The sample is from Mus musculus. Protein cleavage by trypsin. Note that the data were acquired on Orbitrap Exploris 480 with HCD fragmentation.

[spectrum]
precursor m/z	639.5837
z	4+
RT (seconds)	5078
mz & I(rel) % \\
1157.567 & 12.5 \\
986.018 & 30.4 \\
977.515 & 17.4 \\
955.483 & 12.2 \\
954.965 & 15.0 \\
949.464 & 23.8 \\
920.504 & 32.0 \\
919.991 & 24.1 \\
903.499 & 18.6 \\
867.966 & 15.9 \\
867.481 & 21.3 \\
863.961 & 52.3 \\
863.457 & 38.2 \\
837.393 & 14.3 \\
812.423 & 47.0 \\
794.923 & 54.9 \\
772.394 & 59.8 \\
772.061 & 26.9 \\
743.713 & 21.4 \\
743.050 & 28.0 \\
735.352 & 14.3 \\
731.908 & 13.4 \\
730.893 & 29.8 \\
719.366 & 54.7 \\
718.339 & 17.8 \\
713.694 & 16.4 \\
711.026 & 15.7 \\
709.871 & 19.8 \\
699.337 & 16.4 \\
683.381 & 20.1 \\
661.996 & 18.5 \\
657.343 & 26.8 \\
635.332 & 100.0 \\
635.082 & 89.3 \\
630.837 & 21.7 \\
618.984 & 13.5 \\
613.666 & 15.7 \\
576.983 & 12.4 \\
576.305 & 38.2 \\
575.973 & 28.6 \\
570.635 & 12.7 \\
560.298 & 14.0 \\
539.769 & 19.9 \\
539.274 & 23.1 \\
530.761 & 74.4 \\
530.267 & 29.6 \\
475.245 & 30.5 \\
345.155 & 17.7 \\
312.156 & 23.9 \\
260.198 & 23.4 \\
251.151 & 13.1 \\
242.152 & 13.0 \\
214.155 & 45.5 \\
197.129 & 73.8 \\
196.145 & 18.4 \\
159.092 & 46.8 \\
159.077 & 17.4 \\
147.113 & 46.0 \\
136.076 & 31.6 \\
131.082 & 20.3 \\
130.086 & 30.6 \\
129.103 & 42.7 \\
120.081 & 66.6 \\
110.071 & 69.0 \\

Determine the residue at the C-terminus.
Lysine (K).

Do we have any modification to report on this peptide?
Modifications to report: none.

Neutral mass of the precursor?
Subtract 1.00728 from the m/z and multiply the result by 4: 2554.306 Da.

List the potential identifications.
{"QLSAWMLHGLLLDQHEEFFIK": "secure"}

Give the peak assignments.
635.33 (prec-NH3(4+)); 635.08 (prec-H2O(4+)); 530.76 (y8-NH3(2+)); 110.07 (immonium H); 120.08 (immonium F); 772.39 (y19(3+) M+1); 794.92 (y13(2+)); 719.37 (y17(3+)); 863.96 (y14(2+) M+1); 812.42 (y6); 159.09 (immonium W); 147.11 (y1); 214.16 (a2); 129.10 (y1-H2O); 576.31 (y14(3+) M+1); 863.46 (y14(2+)); 130.09 (y1-NH3); 475.25 (y7(2+)); 730.89 (b13-H2O(2+)); 530.27 (y8-H2O(2+)); 575.97 (y14(3+)); 743.05 (y18(3+)); 772.06 (y19(3+)); 657.34 (y16(3+)); 919.99 (y15(2+)); 312.16 (b3-NH3); 949.46 (y7); 260.20 (y2); 539.27 (y8(2+)); 131.08 (int(SA-CO)); 683.38 (y5); 709.87 (y11(2+)); 345.16 (int(SAW)); 159.08 (int(SA)); 699.34 (b6-H2O); 613.67 (y15(3+)); 560.30 (b10-H2O(2+)); 251.15 (int(LH)); 242.15 (b2); 1157.57 (y19(2+))

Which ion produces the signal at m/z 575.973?
Peak at m/z 575.973, assigned y14(3+): the last 14 residues (HGLLLDQHEEFFIK), charge 3+.